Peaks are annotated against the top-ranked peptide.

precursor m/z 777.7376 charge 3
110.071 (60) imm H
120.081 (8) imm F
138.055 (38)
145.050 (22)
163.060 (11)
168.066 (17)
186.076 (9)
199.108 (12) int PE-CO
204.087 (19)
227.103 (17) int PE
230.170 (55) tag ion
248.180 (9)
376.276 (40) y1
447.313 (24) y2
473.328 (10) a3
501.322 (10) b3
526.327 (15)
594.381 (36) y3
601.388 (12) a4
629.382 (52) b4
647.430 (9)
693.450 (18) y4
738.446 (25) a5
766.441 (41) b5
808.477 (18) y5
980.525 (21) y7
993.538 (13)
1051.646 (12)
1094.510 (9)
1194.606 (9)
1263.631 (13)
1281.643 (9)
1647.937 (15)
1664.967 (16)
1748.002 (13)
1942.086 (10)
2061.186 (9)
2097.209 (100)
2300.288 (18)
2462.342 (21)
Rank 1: [TMT6plex]-LGTQHPESNSAGN[Deamidated]DVFAK[TMT6plex]
P(correct): 75%
Lower-ranked matches: [TMT6plex]-LGTQHPESN[Deamidated]SAGNDVFAK[TMT6plex] 20%
Protein's organism: Homo sapiens

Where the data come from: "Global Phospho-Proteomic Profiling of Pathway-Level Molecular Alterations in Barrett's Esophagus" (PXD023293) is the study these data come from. Sample: Homo sapiens. Conditions of this sample: material: esophageal biopsy; multiplexed: Barrett's esophagus, paired adjacent normal and non-Barrett's control biopsies. The enzyme used for digestion was trypsin. Data were collected on Q Exactive HF-X. Fragment peaks have been charge-reduced to 1+ wherever their charge could be determined.